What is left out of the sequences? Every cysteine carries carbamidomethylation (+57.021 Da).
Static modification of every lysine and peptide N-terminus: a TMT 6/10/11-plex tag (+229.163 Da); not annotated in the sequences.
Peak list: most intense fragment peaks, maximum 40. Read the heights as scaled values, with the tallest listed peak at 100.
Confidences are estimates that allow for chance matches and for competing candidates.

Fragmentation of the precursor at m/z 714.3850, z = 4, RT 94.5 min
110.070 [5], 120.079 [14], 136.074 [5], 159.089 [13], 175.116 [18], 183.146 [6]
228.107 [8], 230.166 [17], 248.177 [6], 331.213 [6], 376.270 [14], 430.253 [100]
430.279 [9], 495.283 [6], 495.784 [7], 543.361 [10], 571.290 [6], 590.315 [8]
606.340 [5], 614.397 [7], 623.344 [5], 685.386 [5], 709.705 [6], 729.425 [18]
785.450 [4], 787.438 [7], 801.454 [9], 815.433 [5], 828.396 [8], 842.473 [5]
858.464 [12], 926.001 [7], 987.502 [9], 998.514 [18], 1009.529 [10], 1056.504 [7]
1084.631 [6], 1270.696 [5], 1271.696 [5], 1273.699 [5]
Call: TVLADEEPLLDRLWDIRQTSVR
Chance of being right: 99%
Formula: C123[13C]4H209N34[15N]O39
Theoretical neutral mass: 2853.5551 Da
Error: -15.5 ppm
Share of listed intensity explained: 63%
Protein match: Diacylglycerol kinase theta (Dgkq, Q6P5E8)
Residues: 451-472
Organism: Mus musculus
Measured neutral mass: 2853.511 Da
Ions assigned:
m/z 159.09: immonium W
m/z 175.12: y1
m/z 230.17: intact tag
m/z 331.21: b1
m/z 430.25: y7 2+
m/z 430.28: b2
m/z 543.36: b3
m/z 571.29: internal DRLW
m/z 590.32: y5
m/z 614.40: b4
m/z 623.34: y15 3+
m/z 729.43: b5
m/z 842.47: y7-NH3
m/z 858.46: b6
m/z 926.00: y15-NH3 2+
m/z 987.50: b7
m/z 998.51: b15 2+

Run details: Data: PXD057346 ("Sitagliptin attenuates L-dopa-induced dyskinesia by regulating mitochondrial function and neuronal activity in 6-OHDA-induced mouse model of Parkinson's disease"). The sample derives from Mus musculus. enzyme=trypsin. Fragment spectra were generated by HCD and measured on Orbitrap Exploris 240.